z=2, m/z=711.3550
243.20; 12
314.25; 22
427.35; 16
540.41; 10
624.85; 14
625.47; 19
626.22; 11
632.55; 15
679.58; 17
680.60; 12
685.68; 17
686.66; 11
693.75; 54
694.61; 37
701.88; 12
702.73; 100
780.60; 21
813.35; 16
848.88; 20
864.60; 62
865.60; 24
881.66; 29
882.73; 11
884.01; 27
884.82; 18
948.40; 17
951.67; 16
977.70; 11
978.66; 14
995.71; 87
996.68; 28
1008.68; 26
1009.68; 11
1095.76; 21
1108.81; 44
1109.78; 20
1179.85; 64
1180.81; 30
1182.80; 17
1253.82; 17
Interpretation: NQALNTTNGDVFK, probability 99%
Modifications: none; Calculated monoisotopic mass: 1420.6947 Da; Mass error: +0.6 ppm; Matched intensity: 61%; Backbone bonds with an ion: 6 of 12; Precursor neutral mass: 1420.695 Da; Order taken from the database: N1-Q2, N8-K13
Peak identities: 243.20 = b2, 314.25 = b3, 427.35 = b4, 625.47 = b6-NH3, 679.58 = y6, 702.73 = prec-H2O^2, 780.60 = y7, 864.60 = y8-NH3, 865.60 = y8-NH3 M+1, 881.66 = y8, 882.73 = y8 M+1, 977.70 = y9-H2O, 978.66 = y9-NH3, 995.71 = y9, 996.68 = y9 M+1, 1108.81 = y10, 1109.78 = y10 M+1, 1179.85 = y11, 1180.81 = y11 M+1

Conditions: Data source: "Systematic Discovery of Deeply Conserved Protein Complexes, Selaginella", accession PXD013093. Sample organism: Selaginella moellendorffii. Experimental condition: run type: fraction series; material: green tissue; extract: native protein extract, size exclusion chromatography; fraction: SEC fraction 23. The proteins had been digested by trypsin. MS instrument: Orbitrap Fusion Lumos. Fragments were measured at unit resolution, so match them within 0.5 m/z.